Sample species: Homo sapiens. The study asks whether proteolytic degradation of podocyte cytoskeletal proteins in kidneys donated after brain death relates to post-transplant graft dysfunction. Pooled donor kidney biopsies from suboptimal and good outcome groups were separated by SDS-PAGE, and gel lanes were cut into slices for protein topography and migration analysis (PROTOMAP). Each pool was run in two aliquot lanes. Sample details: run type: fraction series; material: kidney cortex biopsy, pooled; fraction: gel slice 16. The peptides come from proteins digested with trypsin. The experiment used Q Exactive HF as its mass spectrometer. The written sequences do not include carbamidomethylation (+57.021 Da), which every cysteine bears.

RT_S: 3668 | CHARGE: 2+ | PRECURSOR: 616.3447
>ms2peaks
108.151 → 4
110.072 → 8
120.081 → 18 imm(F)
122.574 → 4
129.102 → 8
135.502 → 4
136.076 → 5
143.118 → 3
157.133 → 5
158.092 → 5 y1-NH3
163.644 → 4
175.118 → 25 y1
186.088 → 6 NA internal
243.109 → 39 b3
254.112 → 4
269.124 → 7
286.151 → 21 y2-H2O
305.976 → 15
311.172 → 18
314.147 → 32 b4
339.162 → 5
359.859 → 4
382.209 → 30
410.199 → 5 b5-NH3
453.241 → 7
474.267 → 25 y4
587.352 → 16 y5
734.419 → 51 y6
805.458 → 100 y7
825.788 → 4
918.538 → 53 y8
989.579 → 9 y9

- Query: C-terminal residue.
  R (arginine).

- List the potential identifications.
  AGNALAFLGLER (prob. 99%)

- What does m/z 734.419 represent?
  Ion y6 is the peak at m/z 734.419: the last 6 residues (FLGLER), charge 1+.

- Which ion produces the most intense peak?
  The peak at m/z 805.458 comes from y7, that is, the last 7 residues (AFLGLER), charge 1+.